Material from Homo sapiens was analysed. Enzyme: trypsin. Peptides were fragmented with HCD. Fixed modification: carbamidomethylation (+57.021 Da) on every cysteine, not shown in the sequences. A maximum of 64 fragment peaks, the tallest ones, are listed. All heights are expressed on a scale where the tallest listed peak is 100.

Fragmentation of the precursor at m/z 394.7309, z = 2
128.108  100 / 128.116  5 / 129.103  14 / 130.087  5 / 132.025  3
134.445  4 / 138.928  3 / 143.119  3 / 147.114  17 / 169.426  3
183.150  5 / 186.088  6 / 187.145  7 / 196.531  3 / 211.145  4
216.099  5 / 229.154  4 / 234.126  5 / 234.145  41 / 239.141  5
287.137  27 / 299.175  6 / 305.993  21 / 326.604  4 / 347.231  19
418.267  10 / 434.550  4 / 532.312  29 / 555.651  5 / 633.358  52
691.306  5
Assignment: (ac)-LTNALSK 99%
Mods: acetylation on the N-terminus
Molecular formula: C34H61N9O12
Monoisotopic mass: 787.4440 Da
Intensity explained: 80%
Bonds covered: 6 of 6
Order not fixed by the main ion series: none
Peak annotations: {"128.108": "a1+", "129.103": "y1-H2O+", "130.087": "y1-NH3+", "147.114": "y1+", "186.088": "int. NA", "216.099": "int. TN", "229.154": "a2+", "234.145": "y2+", "239.141": "b2-H2O+", "287.137": "int. TNA", "299.175": "int. NAL", "347.231": "y3+", "418.267": "y4+", "532.312": "y5+", "633.358": "y6+"}